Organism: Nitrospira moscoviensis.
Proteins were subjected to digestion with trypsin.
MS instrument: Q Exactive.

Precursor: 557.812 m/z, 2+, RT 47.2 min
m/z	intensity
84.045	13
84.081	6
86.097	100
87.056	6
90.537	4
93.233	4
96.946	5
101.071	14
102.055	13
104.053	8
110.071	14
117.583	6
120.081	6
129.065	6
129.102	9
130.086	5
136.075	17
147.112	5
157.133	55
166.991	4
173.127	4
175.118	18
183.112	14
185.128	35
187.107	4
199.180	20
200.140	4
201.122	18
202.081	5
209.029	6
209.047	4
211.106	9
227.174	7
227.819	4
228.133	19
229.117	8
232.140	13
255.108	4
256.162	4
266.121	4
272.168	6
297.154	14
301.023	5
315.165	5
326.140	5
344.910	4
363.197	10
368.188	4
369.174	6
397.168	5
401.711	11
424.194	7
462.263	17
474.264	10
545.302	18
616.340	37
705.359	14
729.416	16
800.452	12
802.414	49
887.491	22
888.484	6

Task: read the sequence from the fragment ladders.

The precursor m/z of 557.812 at charge 2+ translates to a neutral mass of 1113.609 Da.

Beginning at water plus a proton (19.018), read the y ions from the C-terminus:
y1 175.118: +156.100 = R
y2 232.140: +57.022 = G
y4 474.264: +242.124 = maybe E + L/I, or K + N; order not shown
y5 545.302: +71.038 = A
y6 616.340: +71.038 = A
y7 729.416: +113.076 = L/I
y8 800.452: +71.036 = A
y9 887.491: +87.039 = S
MH+ exceeds the last y ion by 227.13, corresponding to maybe A + R, or L/I + N, or Q + V; order not shown

Beginning at a proton (1.007), read the b ions from the N-terminus:
b2 228.133: +227.126 = maybe A + R, or L/I + N, or Q + V; order not shown
b3 315.165: +87.032 = S

Result: [gap 227.126]SALAA[gap 242.124]GR, incomplete where a mass is shown. L is written for L/I.

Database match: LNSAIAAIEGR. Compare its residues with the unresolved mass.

LN accounts for the 227.126 gap (calc. 227.127).
IE accounts for the 242.124 gap (calc. 242.127).
Whole peptide: calculated 1113.614 Da, measured 1113.609.

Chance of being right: 99%
Assignments:
- 84.05: imm. E-18
- 86.10: imm. L/I
- 87.06: imm. N
- 102.06: imm. E
- 175.12: y1
- 200.14: a2
- 211.11: b2-17
- 228.13: b2
- 232.14: y2
- 297.15: b3-18
- 315.17: b3
- 368.19: b4-18
- 369.17: b4-17
- 474.26: y4
- 545.30: y5
- 616.34: y6
- 729.42: y7
- 800.45: y8
- 887.49: y9